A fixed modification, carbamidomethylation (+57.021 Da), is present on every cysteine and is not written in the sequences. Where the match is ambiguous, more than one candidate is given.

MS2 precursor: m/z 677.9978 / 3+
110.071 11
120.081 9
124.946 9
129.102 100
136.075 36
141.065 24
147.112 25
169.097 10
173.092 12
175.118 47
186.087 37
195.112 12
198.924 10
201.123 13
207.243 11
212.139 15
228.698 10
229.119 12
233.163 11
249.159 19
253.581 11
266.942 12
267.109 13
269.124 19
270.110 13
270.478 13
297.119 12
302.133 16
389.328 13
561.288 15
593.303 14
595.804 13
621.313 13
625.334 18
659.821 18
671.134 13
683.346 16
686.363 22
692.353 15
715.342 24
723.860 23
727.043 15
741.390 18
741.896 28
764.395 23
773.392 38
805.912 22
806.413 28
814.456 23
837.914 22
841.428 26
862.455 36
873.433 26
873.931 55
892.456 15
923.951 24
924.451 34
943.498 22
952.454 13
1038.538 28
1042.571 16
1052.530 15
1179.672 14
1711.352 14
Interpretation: ANTAEVQEM(ox)VEKYYGKR (very strong)
PTMs: oxidation on M9
Elemental formula: C87H138N24O30S
Error: -0.8 ppm
Share of listed intensity explained: 46%
Precursor neutral mass: 2030.972 Da
Residues whose order the peaks leave open: A1-N2, E8-M9, Y13-K16
Fragment annotation: {"136.075": "Imm-Y", "175.118": "y(1)", "186.087": "b(2)", "269.124": "b(3)-18", "270.110": "b(3)-17", "302.133": "internal-TAE", "659.821": "y(10)^2", "686.363": "y(5)", "715.342": "y(11)-17^2", "723.860": "y(11)^2", "741.390": "y(12)-64^2", "741.896": "y(12)-64^2 isotope", "764.395": "y(12)-18^2", "773.392": "y(12)^2", "805.912": "y(13)-64^2", "806.413": "y(13)-64^2 isotope", "814.456": "y(6)", "837.914": "y(13)^2", "841.428": "y(14)-64^2", "873.433": "y(14)^2", "923.951": "y(15)^2", "924.451": "y(15)^2 isotope", "943.498": "y(7)", "1042.571": "y(8)"}

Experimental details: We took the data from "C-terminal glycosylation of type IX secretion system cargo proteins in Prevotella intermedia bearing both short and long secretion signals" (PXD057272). The analysed material came from Prevotella intermedia ATCC 25611 = DSM 20706. Protein digestion was performed with trypsin. Instrument | Orbitrap Fusion Lumos.